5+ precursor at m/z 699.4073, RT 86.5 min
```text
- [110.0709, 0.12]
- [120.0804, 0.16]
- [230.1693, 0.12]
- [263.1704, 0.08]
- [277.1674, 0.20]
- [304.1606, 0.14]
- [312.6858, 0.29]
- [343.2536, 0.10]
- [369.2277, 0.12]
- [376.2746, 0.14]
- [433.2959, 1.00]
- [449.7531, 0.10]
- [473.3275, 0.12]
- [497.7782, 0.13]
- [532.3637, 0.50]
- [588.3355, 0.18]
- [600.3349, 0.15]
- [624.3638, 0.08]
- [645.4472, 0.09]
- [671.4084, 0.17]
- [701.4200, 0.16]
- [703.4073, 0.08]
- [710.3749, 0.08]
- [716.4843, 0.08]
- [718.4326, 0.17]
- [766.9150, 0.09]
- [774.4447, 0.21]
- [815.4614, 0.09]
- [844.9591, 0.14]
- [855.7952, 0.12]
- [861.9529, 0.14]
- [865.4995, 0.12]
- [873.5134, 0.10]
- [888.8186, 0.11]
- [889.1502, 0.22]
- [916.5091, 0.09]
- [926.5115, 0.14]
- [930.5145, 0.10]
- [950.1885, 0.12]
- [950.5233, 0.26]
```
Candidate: [TMT6plex]-VMGALNTVVENLHDPDK[TMT6plex]VSSVLALVGK[TMT6plex] (confidence 0.90)
Modified residues: a TMT 6/10/11-plex tag on the N-terminus, a TMT 6/10/11-plex tag on K17 and a TMT 6/10/11-plex tag on K27
Formula: C147[13C]12H269N36[15N]3O45S
Monoisotopic mass: 3491.9994 Da
Precursor error: +0.2 ppm
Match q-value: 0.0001
Precursor neutral mass: 3492.000 Da
Order not shown by the fragments: V1-A4, V8-D14, P15-S20
Peak labels:
```text
- [110.0709, 0.12] "imm. H"
- [120.0804, 0.16] "none"
- [230.1693, 0.12] "cleaved tag"
- [263.1704, 0.08] "none"
- [277.1674, 0.20] "none"
- [304.1606, 0.14] "none"
- [312.6858, 0.29] "none"
- [343.2536, 0.10] "none"
- [369.2277, 0.12] "none"
- [376.2746, 0.14] "y1"
- [433.2959, 1.00] "y2"
- [449.7531, 0.10] "none"
- [473.3275, 0.12] "none"
- [497.7782, 0.13] "none"
- [532.3637, 0.50] "y3"
- [588.3355, 0.18] "b4"
- [600.3349, 0.15] "none"
- [624.3638, 0.08] "none"
- [645.4472, 0.09] "y4"
- [671.4084, 0.17] "none"
- [701.4200, 0.16] "b5"
- [703.4073, 0.08] "none"
- [710.3749, 0.08] "none"
- [716.4843, 0.08] "y5"
- [718.4326, 0.17] "none"
- [766.9150, 0.09] "none"
- [774.4447, 0.21] "none"
- [815.4614, 0.09] "b6"
- [844.9591, 0.14] "none"
- [855.7952, 0.12] "b20(3+)"
- [861.9529, 0.14] "b14(2+)"
- [865.4995, 0.12] "none"
- [873.5134, 0.10] "none"
- [888.8186, 0.11] "b21(3+)"
- [889.1502, 0.22] "b21(3+) M+1"
- [916.5091, 0.09] "b7"
- [926.5115, 0.14] "b22(3+)"
- [930.5145, 0.10] "none"
- [950.1885, 0.12] "b23(3+)"
- [950.5233, 0.26] "b23(3+) M+1"
```

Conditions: Sample: Mus musculus. Sample details: strain: C57BL/6N; sex: male and female mixed in TMT set. Proteolysis was carried out with trypsin. MS instrument: Orbitrap Exploris 240 | fragmentation: HCD.